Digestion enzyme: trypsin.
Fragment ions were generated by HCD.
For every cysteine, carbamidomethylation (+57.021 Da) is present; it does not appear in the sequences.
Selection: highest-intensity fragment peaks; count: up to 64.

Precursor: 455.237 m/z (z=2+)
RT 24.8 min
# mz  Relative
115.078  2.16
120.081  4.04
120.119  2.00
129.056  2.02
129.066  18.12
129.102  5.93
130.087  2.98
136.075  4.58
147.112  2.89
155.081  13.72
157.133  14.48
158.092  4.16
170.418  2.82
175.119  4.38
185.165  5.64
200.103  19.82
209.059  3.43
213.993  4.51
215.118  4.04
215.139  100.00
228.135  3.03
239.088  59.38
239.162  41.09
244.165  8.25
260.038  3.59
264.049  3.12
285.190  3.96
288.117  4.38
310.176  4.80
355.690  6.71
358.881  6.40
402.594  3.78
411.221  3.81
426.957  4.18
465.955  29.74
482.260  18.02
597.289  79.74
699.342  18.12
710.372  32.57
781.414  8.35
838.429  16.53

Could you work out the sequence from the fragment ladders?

For precursor m/z 455.237 and charge 2+: neutral mass 908.459 Da.

y series from the C-terminal end, starting value H2O + H+ (19.018):
y1 147.112: +128.094 = K
y2 310.176: +163.064 = Y
y3 411.221: +101.045 = T
y4 482.260: +71.039 = A
y5 597.289: +115.029 = maybe D
y6 710.372: +113.083 = L/I
y7 781.414: +71.042 = A
y8 838.429: +57.015 = G
From the last y ion to the whole peptide (MH+): 71.04 = A

b series, N-terminal end first, starting from the mass of a proton (1.007):
b 129.066: +128.059 = a gap that may be Q, or A + G (this step gives no order)
b 200.103: +71.037 = A

These singly charged ions give only part of the sequence: AGAL<gap 115.029>ATYK. Mass does not tell L from I, so L stands for either.

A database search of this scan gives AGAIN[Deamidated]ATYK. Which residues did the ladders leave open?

115.029: N[Deamidated], 115.027 by calculation
The whole peptide comes to 908.460 Da, against 908.459 measured.

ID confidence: 99%
Ions assigned:
147.112  y1
310.176  y2
411.221  y3
482.260  y4
597.289  y5
710.372  y6
355.690  y6^2
781.414  y7
838.429  y8
129.066  b2
200.103  b3
129.102  y1-H2O
130.087  y1-NH3
288.117  int(N[Deamidated]AT)
136.075  Y immonium